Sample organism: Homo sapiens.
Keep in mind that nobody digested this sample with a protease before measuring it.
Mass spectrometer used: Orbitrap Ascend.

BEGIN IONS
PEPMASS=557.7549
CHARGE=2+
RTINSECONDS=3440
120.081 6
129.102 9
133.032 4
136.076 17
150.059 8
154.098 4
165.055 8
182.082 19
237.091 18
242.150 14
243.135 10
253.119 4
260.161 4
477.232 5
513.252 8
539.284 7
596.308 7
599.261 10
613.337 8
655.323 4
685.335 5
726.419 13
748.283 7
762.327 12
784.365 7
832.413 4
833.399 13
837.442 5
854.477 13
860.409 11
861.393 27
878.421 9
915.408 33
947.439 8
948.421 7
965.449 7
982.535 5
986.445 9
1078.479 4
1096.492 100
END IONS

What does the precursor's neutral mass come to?
First m/z − 1.00728, then × 2: 1113.495 Da.

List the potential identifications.
QAMERYVSM (99%)

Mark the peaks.
150.059: y1 | 237.091: y2 | 655.323: y5 | 784.365: y6 | 915.408: y7 | 986.445: y8 | 878.421: b7 | 965.449: b8 | 599.261: b5-17 | 762.327: b6-17 | 860.409: b7-18 | 861.393: b7-17 | 947.439: b8-18 | 948.421: b8-17 | 136.076: imm Y

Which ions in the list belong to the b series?
b7 and b8.

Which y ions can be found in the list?
y1, y2, y5, y6, y7 and y8.

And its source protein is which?
All-trans-retinol 13,14-reductase (RETSAT, Q6NUM9), residues 418 to 426.